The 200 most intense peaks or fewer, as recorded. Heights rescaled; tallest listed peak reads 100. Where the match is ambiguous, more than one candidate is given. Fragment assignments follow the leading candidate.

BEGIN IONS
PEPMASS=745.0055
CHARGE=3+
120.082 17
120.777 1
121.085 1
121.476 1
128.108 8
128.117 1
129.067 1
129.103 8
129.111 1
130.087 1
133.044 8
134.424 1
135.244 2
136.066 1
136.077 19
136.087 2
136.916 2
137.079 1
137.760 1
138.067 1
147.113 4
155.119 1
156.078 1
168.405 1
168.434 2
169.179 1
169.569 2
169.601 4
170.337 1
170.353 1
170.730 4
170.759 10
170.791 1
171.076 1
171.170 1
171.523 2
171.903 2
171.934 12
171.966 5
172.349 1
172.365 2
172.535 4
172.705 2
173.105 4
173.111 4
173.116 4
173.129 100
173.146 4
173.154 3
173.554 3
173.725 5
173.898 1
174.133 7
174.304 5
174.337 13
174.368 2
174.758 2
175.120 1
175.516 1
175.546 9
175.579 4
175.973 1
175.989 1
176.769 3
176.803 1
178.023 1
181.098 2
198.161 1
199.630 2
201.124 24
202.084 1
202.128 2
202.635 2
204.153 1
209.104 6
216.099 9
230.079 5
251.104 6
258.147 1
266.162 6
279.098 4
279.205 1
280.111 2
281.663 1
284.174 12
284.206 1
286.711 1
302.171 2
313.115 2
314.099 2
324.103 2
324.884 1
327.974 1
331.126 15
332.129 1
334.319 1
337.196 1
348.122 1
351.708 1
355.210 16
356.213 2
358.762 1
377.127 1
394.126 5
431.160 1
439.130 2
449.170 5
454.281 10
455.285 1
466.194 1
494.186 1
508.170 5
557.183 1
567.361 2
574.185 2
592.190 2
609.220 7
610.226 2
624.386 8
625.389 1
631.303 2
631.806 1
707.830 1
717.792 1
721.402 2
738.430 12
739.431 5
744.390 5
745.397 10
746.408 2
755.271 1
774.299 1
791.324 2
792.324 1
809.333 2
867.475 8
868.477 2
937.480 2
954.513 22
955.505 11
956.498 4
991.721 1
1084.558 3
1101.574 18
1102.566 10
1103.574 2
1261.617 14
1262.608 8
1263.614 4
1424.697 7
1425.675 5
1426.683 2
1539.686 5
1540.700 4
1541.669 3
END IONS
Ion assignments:
173.129 → a2
201.124 → b2
954.513 → y9
136.077 → Y immonium
1101.574 → y10
120.082 → F immonium
355.210 → y3
331.126 → int(TND)
1261.617 → y11
284.174 → y2
738.430 → y7
454.281 → y4
216.099 → int(TN)
867.475 → y8
129.103 → y1-H2O
133.044 → C(cam) immonium
624.386 → y6
266.162 → y2-H2O
209.104 → int(AH)
251.104 → int(DY-CO)
230.079 → int(ND)
1539.686 → y13
394.126 → int(DYD)
739.431 → y7+i
508.170 → int(NDYD)
279.098 → int(DY)
1540.700 → y13+i
147.113 → y1
1084.558 → y10-NH3
324.103 → int(YC(+57.02))
567.361 → y5
868.477 → y8+i
721.402 → y7-NH3
809.333 → b7
937.480 → y9-NH3
791.324 → b7-H2O
439.130 → int(DYC(+57.02))
202.128 → b2+i
302.171 → b3
631.303 → y11^2
356.213 → y3+i
313.115 → int(TND-H2O)
130.087 → y1-NH3
792.324 → b7-H2O+i
332.129 → int(TND)+i
631.806 → y11^2+i
625.389 → y6+i
455.285 → y4+i
137.079 → Y immonium+i
202.084 → int(ND-CO)
121.085 → F immonium+i
ID: TVTNDYDYC(+57.02)FSENGLVAHK 0.99
Mods: carbamidomethylation on C9
Formula: C97H141N25O34S
Calculated monoisotopic mass: 2231.9793 Da
Mass error: +6.9 ppm
Bonds covered: 15 of 18
Neutral mass: 2231.995 Da

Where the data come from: This one is from Arabidopsis thaliana. Experimental condition: strain: Col-0; genotype: wild type; material: seedlings (cotyledons); treatment: lincomycin; time: 6 days after sowing; extract: soluble protein fraction. The peptides result from digestion with trypsin. MS instrument: Q Exactive.